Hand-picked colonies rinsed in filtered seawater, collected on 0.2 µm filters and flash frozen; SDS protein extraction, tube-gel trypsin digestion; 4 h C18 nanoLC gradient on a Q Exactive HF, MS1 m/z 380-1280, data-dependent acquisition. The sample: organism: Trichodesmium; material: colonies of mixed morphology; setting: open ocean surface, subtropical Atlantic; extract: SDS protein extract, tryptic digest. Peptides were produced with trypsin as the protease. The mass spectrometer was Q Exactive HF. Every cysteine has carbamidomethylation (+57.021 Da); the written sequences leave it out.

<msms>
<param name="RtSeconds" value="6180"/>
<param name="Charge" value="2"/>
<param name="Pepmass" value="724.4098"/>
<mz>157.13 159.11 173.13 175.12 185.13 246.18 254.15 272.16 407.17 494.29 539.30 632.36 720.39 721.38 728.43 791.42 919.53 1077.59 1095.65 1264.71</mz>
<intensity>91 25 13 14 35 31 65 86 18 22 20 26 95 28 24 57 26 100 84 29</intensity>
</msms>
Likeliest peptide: ALSVGTKAPEFTVK
Estimated confidence: 99%
Not ruled out: none
Chemical formula: C66H110N16O20
Mass error: -2.2 ppm
Bond coverage: 8 of 13
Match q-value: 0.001
Residues whose order the peaks leave open: A1-L2, G5-T6, P9-E10, F11-T12, V13-K14
Peak annotations: {"157.13": "a(2)", "185.13": "b(2)", "246.18": "y(2)", "254.15": "b(3)-H2O", "272.16": "b(3)", "494.29": "y(4)", "539.30": "y(10)(2+)", "632.36": "y(12)(2+)", "720.39": "y(6)", "728.43": "b(8)", "791.42": "y(7)", "919.53": "y(8)", "1077.59": "y(10)"}